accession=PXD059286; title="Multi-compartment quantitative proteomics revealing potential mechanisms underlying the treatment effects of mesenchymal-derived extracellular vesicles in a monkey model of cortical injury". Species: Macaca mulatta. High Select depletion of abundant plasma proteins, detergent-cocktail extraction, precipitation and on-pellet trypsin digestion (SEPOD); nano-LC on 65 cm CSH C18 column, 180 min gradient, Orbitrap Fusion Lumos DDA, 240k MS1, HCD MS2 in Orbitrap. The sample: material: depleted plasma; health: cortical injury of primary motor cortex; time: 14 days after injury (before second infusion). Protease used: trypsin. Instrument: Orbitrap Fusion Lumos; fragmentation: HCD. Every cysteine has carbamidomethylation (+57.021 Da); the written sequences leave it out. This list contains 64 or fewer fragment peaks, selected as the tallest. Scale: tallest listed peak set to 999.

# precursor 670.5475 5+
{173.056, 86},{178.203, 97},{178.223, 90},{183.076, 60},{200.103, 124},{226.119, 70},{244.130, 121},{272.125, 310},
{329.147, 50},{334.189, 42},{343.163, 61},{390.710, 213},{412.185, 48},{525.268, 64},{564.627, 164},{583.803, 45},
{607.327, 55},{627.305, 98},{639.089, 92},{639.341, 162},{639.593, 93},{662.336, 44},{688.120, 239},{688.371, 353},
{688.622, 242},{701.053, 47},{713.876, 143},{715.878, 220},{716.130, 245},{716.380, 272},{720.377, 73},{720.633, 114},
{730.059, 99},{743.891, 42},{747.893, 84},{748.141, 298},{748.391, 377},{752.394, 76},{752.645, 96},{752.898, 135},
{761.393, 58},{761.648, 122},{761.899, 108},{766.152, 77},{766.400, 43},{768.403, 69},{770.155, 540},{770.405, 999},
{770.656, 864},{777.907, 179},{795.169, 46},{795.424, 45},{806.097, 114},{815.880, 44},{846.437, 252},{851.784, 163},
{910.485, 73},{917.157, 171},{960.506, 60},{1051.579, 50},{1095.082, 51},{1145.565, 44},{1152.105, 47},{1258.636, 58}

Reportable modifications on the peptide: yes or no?
Yes. Modification(s): deamidation on N1.

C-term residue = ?
Arginine [R].

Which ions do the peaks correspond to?
173.056 b2 | 244.130 a3 | 272.125 b3 | 329.147 internal AQE | 334.189 internal PVH | 343.163 b4 | 390.710 y6 2+ | 564.627 y14 3+ | 583.803 y10 2+ | 607.327 y15 3+ | 662.336 y5-NH3 | 701.053 y18 3+ | 713.876 y12 2+ | 730.059 y19 3+ | 768.403 y20 3+ | 777.907 y13 2+ | 806.097 y21 3+ | 846.437 y14 2+ | 851.784 y22 3+ | 910.485 y15 2+ | 917.157 y24 3+ | 1152.105 y20 2+

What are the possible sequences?
N[Deamidated]GVAQEPVHLDSPAIKHQFLLTGDTQGRYR, probability 0.98

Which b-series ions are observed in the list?
b2, b3 and b4.

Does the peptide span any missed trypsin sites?
2 missed: after K16 and R28.